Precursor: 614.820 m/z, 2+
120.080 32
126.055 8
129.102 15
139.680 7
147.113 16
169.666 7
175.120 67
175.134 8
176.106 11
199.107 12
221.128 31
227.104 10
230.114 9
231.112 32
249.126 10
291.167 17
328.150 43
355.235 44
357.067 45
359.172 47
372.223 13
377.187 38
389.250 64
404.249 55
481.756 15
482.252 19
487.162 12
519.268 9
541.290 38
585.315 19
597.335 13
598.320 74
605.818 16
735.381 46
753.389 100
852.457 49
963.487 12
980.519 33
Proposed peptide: FTQVHPDLGSK
Certainty: 0.99
PTMs: none | Intensity explained: 65% | Backbone bonds with an ion: 8 of 10 | Termini: one end was not made by the enzyme
Explained peaks:
* 147.11 = y(1)
* 291.17 = y(3)
* 404.25 = y(4)
* 519.27 = y(5)
* 753.39 = y(7)
* 852.46 = y(8)
* 980.52 = y(9)
* 541.29 = y(10)++
* 249.13 = b(2)
* 377.19 = b(3)
* 129.10 = y(1)-H2O
* 598.32 = y(6)-H2O
* 735.38 = y(7)-H2O
* 963.49 = y(9)-NH3
* 481.76 = y(9)-H2O++
* 482.25 = y(9)-NH3++
* 231.11 = b(2)-H2O
* 359.17 = b(3)-H2O
* 221.13 = a(2)
* 605.82 = precursor-H2O++
* 230.11 = TQ internal
* 120.08 = immonium F

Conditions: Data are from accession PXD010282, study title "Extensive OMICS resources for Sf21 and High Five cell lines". Organisms in this study: Spodoptera frugiperda and Trichoplusia ni. The sample: strain: High Five; material: cells; extract: tryptic peptides, high pH reversed-phase prefractionated; method: MaxQuant Andromeda peak list, HCD FTMS. Proteins were proteolysed with trypsin. The software merged each recognised isotope cluster into one peak at charge 1.